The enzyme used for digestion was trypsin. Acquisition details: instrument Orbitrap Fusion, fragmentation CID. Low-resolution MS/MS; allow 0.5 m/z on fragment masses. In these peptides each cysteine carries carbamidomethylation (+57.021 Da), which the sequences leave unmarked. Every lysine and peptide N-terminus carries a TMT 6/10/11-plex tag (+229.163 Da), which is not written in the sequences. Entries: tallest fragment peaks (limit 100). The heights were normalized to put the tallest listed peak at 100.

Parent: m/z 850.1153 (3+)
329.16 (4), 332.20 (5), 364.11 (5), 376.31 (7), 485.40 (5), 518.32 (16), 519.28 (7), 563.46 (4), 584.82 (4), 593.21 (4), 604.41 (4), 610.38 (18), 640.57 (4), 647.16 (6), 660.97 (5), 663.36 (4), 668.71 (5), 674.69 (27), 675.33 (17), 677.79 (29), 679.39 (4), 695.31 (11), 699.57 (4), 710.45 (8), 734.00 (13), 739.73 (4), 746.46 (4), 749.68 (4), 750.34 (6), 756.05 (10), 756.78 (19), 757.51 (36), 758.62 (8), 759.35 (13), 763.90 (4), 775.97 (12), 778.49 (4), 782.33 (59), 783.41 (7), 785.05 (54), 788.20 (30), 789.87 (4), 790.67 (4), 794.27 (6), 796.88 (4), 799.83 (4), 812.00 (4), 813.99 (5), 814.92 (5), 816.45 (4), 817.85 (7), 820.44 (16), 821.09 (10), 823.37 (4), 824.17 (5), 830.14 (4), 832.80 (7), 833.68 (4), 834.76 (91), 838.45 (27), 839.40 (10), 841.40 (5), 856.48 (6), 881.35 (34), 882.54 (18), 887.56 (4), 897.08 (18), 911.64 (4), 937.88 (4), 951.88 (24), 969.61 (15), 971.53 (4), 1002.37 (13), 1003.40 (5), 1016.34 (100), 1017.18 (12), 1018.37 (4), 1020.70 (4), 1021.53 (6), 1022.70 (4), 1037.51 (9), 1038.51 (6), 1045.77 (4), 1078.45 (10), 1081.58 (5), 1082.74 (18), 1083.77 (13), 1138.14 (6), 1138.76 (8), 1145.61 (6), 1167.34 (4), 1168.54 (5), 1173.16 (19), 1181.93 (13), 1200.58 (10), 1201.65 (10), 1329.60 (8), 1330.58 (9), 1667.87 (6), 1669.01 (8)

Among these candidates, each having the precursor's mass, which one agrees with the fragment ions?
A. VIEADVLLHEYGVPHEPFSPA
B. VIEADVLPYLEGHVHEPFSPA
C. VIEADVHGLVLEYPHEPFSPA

Which one? A, VIEADVLLHEYGVPHEPFSPA.

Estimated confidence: 99%
Annotated peaks: 518.32 = y5, 610.38 = b9 2+, 675.33 = b10 2+, 677.79 = b16 3+, 710.45 = b17 3+, 734.00 = y13 2+, 756.78 = b11 2+, 757.51 = b5, 758.62 = b5 isotope, 759.35 = b18 3+, 775.97 = b12-H2O 2+, 785.05 = b12 2+, 788.20 = b19 3+, 820.44 = b20 3+, 834.76 = b13 2+, 856.48 = b6, 881.35 = y8, 882.54 = y8 isotope, 951.88 = b15 2+, 969.61 = b7, 1016.34 = b16 2+, 1037.51 = y10, 1038.51 = y10 isotope, 1082.74 = b8, 1083.77 = b8 isotope, 1138.14 = b18 2+, 1181.93 = b19 2+, 1200.58 = y11, 1201.65 = y11 isotope, 1329.60 = y12, 1667.87 = b13